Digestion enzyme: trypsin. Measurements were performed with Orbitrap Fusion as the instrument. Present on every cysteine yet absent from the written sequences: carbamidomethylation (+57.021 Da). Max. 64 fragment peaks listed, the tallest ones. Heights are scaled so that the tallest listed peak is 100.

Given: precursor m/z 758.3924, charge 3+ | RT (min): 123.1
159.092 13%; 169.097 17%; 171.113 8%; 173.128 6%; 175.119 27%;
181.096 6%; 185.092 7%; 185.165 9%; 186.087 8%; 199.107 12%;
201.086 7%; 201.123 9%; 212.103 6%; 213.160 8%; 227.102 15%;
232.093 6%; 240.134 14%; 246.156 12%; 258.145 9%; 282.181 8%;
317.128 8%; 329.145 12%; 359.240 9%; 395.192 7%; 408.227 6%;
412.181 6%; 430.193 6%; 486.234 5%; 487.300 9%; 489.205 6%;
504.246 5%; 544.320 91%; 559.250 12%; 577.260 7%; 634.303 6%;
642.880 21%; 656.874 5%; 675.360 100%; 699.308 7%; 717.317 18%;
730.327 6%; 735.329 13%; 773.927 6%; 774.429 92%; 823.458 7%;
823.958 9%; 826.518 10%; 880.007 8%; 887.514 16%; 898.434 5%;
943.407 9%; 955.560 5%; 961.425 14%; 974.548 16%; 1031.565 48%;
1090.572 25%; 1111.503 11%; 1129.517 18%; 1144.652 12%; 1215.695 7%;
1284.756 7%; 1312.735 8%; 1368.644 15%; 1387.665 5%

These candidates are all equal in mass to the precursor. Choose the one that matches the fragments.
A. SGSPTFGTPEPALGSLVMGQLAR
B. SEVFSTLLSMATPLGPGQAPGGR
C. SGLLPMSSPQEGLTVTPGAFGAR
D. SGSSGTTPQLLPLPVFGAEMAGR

Select A (SGSPTFGTPEPALGSLVMGQLAR). Looking at matched b and y ions, we get 21 for A, 1 for B, 4 for C and 3 for D.

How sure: 0.99
Marked peaks:
- 175.12: y1
- 246.16: y2
- 359.24: y3
- 487.30: y4
- 544.32: y5
- 675.36: y6
- 774.43: y7
- 887.51: y8
- 974.55: y9
- 1031.57: y10
- 1144.65: y11
- 1215.70: y12
- 1312.74: y13
- 656.87: y13++
- 232.09: b3
- 329.15: b4
- 430.19: b5
- 577.26: b6
- 735.33: b8
- 961.43: b10
- 1129.52: b12
- 412.18: b5-H2O
- 559.25: b6-H2O
- 717.32: b8-H2O
- 943.41: b10-H2O
- 1111.50: b12-H2O
- 1368.64: b15-H2O
- 169.10: int PA
- 171.11: int LG
- 173.13: int SL-CO
- 181.10: int PT-H2O
- 185.09: int SP
- 185.17: int LV-CO
- 186.09: int GQ
- 199.11: int PT
- 201.12: int SL
- 213.16: int LV
- 227.10: int PE
- 240.13: int LGS-H2O
- 258.15: int LGS
- 282.18: int PAL
- 317.13: int MGQ
- 395.19: int PEPA
- 504.25: int PTFGT